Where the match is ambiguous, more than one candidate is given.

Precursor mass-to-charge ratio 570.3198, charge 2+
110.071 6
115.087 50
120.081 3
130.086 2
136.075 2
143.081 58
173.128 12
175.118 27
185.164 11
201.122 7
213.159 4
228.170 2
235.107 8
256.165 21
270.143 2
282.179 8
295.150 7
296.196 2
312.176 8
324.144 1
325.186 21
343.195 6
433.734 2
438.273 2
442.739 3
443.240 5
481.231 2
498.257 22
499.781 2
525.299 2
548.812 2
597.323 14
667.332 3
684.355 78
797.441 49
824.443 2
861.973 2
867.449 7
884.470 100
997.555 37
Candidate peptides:
  (carb)-VLSLSVWHR (good, 90%)
PTMs: carbamylation on the N-terminus
Elemental formula: C52H82N16O13
Calculated monoisotopic mass: 1138.6247 Da
Error: +0.3 ppm
Explained intensity: 91%
Cleavages seen: 8 of 8
Protein: Synaptotagmin-like protein 1 (SYTL1, Q8IYJ3)
Species: Homo sapiens
Residues the ladder does not order: none
Peak annotations:
m/z 175.118: y(1)
m/z 312.176: y(2)
m/z 498.257: y(3)
m/z 597.323: y(4)
m/z 684.355: y(5)
m/z 797.441: y(6)
m/z 884.470: y(7)
m/z 442.739: y(7)++
m/z 997.555: y(8)
m/z 143.081: b(1)
m/z 256.165: b(2)
m/z 343.195: b(3)
m/z 295.150: y(2)-NH3
m/z 481.231: y(3)-NH3
m/z 667.332: y(5)-NH3
m/z 867.449: y(7)-NH3
m/z 433.734: y(7)-H2O++
m/z 325.186: b(3)-H2O
m/z 438.273: b(4)-H2O
m/z 525.299: b(5)-H2O
m/z 115.087: a(1)
m/z 228.170: a(2)
m/z 173.128: int. LS-CO
m/z 201.122: int. LS
m/z 324.144: int. WH
m/z 110.071: Imm-H

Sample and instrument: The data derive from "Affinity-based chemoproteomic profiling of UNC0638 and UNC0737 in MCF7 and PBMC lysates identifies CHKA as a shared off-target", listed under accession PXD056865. organism=Homo sapiens. Affinity-based chemoproteomics was used to find protein targets of the G9a/GLP inhibitor UNC0638 and its inactive control UNC0737. A biotinylated UNC0638 analogue on streptavidin beads enriched binders from MCF7 or PBMC lysates pre-incubated with DMSO, UNC0638 or UNC0737 as competitors. Sample details: strain: peripheral blood mononuclear cells; material: whole cell lysate; extract: affinity pull-down on immobilised UNC0965 (biotinylated UNC0638). Digestion: trypsin. Spectrometer: Q Exactive. The software merged each recognised isotope cluster into one peak at charge 1.